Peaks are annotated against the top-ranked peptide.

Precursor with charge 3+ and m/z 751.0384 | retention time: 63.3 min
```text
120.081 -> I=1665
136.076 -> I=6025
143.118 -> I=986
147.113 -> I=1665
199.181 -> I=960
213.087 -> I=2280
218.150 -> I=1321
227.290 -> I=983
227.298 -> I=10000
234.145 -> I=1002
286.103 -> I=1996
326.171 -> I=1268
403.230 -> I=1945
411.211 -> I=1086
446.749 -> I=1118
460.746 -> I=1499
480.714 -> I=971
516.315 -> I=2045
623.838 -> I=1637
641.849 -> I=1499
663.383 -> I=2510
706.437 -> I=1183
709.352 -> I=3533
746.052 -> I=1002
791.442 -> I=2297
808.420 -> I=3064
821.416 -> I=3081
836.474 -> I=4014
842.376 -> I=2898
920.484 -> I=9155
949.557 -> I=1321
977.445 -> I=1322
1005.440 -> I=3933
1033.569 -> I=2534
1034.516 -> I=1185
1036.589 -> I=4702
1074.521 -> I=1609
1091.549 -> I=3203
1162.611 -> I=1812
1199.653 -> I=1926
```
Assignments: 147.113 y1; 709.352 y7; 808.420 y8; 623.838 y12²⁺; 842.376 b9; 1005.440 b10; 977.445 a10; 326.171 internal-PDL; 120.081 imm(F); 136.076 imm(Y)
Ranking:
* GGRDLDGNGYPDLIVGSFGVDK | tentative, 60%
Measured neutral mass: 2250.093 Da
Probably mixed in: DSTYSLSSTLTLSK/2 at m/z 751.88, with 234.145 y2; 836.474 y8; 949.557 y9; 1036.589 y10; 1199.653 y11

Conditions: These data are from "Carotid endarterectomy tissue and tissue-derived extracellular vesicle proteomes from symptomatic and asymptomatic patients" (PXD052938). In terms of species, the sample is from Homo sapiens. Digestion of the proteins employed trypsin. Which instrument and fragmentation? Orbitrap Exploris 480 and HCD.